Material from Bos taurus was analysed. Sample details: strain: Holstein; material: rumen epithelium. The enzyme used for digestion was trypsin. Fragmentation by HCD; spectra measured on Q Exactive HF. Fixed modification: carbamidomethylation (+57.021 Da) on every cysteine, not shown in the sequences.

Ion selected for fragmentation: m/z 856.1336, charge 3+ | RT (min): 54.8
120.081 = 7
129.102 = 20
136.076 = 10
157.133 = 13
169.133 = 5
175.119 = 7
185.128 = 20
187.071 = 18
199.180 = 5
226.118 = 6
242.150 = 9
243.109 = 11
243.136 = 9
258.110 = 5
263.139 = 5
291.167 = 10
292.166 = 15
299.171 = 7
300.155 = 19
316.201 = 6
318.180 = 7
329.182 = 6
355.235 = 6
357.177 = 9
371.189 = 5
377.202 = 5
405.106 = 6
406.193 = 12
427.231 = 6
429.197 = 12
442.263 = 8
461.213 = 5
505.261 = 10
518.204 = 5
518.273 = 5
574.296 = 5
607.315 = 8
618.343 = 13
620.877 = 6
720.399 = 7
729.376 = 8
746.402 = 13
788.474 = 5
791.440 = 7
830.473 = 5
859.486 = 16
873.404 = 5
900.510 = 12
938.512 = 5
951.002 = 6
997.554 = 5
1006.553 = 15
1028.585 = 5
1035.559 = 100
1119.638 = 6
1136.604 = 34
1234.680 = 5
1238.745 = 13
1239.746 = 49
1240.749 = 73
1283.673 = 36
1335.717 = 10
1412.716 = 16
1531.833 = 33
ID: LANQFAVYKPVTDLFLQLVDSGK (99%)
Modified residues: none
Monoisotopic mass: 2565.3843 Da
Precursor mass error: -2.1 ppm
Intensity explained: 43%
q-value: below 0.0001
From protein: Leucine-rich PPR motif-containing protein, mitochondrial (LRPPRC, A0AAA9SR44)
Protein's organism: Bos taurus
Neutral mass: 2565.379 Da
Residues the ladder does not order: L1-A2, A6-Y8, P10-V11, T12-D13, S21-K23
Fragment assignments:
- b9, 1035.559
- y14, 1531.833
- y1-18, 129.102
- b2, 185.128
- y8, 859.486
- y9, 1006.553
- y7, 746.402
- a2, 157.133
- y6, 618.343
- y4, 406.193
- Imm-Y, 136.076
- y5, 505.261
- y12, 1335.717
- y3, 291.167
- y7-17, 729.376
- b3, 299.171
- Imm-F, 120.081
- int(FAV), 318.180
- y10, 1119.638
- int(LQL), 355.235
- b4, 427.231
- int(ANQF), 461.213
- b5, 574.296
- y15^2, 830.473
Likely co-fragmented peptide: DALEFTPFAIEVGFR, charge 2, m/z 856.44; its peaks: y1 175.119, b2 187.071, b3 300.155, b4 429.197, y5 607.315, y6 720.399, y7 791.440, y8 938.512, y10 1136.604, y11 1283.673, y12 1412.716